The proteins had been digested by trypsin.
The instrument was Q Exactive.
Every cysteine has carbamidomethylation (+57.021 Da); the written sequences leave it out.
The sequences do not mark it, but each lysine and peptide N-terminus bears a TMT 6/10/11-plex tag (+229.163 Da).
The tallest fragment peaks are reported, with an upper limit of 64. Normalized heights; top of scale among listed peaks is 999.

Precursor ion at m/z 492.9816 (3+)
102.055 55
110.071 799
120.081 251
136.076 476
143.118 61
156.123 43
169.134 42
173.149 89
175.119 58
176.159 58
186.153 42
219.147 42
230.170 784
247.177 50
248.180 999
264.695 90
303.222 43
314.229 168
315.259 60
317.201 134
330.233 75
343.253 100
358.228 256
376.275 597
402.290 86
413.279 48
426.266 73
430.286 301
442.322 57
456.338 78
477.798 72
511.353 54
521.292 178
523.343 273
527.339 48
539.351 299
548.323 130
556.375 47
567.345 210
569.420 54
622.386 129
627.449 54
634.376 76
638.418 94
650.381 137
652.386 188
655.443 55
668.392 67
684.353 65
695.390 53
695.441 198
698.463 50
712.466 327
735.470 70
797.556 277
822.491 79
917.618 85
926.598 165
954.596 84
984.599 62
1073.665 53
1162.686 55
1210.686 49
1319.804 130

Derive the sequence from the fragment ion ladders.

The precursor has m/z 492.9816 and charge 3+, which gives a neutral mass of 1475.923 Da.

From a start of water plus a proton (19.018), the y ions read from the C-terminal end:
y1 376.275: +357.257 = K(+229.16)
y2 523.343: +147.068 = F
y3 652.386: +129.043 = E
y5 822.491: +170.105 = a mass that would fit A + V, or G + L/I
Intact peptide (MH+) less the final y ion: 654.44 = a gap, not read here

b ladder from the N-terminus, baseline proton = 1.007:
b? 556.375: +555.368 = a gap, not read here
b? 655.443: +99.068 = V
b? 712.466: +57.023 = G
b? 954.596: +242.130 = a mass that would fit E + L/I
Final b -> MH+ less water: 504.32 = a mass that would fit F + K(+229.16)

Across the two ladders, b 712.466 to the complement of y 652.386: 113.09 = L/I

The steps fix [gap 555.368]VGLEFK, where a mass stands for residues that they leave open. L = Leu or Ile.

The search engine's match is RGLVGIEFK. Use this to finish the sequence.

- (+229.16)-RGL: calculated 555.370, observed 555.368
Total: 1475.923 Da calculated, 1475.923 Da from the precursor.

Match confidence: 0.99
Marked peaks:
- 102.055: E immonium
- 120.081: F immonium
- 230.170: tag ion
- 376.275: y1
- 413.279: b6++
- 426.266: b2-NH3
- 477.798: b7++
- 523.343: y2
- 539.351: b3-NH3
- 556.375: b3
- 627.449: a4
- 634.376: y3-H2O
- 638.418: b4-NH3
- 652.386: y3
- 655.443: b4
- 695.441: b5-NH3
- 712.466: b5
- 822.491: y5
- 926.598: a7
- 954.596: b7